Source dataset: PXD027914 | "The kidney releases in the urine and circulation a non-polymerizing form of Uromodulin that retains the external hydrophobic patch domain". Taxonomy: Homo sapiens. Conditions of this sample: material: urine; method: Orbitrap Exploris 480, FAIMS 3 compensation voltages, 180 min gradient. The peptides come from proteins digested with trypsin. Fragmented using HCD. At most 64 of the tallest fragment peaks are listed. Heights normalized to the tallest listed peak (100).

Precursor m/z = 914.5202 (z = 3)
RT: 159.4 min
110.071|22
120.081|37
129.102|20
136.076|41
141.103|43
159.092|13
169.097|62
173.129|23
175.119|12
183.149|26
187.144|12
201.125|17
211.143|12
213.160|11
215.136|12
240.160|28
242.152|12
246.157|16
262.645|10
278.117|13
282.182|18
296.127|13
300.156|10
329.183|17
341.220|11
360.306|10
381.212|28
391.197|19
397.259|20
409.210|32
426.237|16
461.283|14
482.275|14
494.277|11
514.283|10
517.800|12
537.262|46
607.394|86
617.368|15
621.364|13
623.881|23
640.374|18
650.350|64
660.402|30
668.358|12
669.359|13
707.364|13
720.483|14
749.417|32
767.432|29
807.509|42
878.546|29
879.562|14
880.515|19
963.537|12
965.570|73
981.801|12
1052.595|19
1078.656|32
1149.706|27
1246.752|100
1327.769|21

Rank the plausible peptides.
EPSLQLVLTALDGGTPALSASLPIHIK (very strong)

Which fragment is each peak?
110.071 imm(H), 129.102 y1-H2O, 141.103 internal-PA-CO, 169.097 internal-PA, 173.129 internal-SL-CO, 183.149 internal-LP-CO, 201.125 internal-SL, 211.143 internal-LP, 213.160 internal-LV, 242.152 internal-LQ, 282.182 internal-PAL, 296.127 b3-H2O, 300.156 internal-ALD, 329.183 internal-SLQ, 341.220 internal-QLV, 397.259 y3, 409.210 b4-H2O, 426.237 internal-PSLQ, 537.262 b5-H2O, 607.394 y5, 623.881 y12++, 650.350 b6-H2O, 668.358 b6, 720.483 y6, 749.417 b7-H2O, 767.432 b7, 807.509 y7, 878.546 y8, 880.515 b8, 963.537 b9-H2O, 965.570 y9, 1052.595 b10, 1078.656 y10, 1149.706 y11, 1246.752 y12

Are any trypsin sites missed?
Zero missed sites.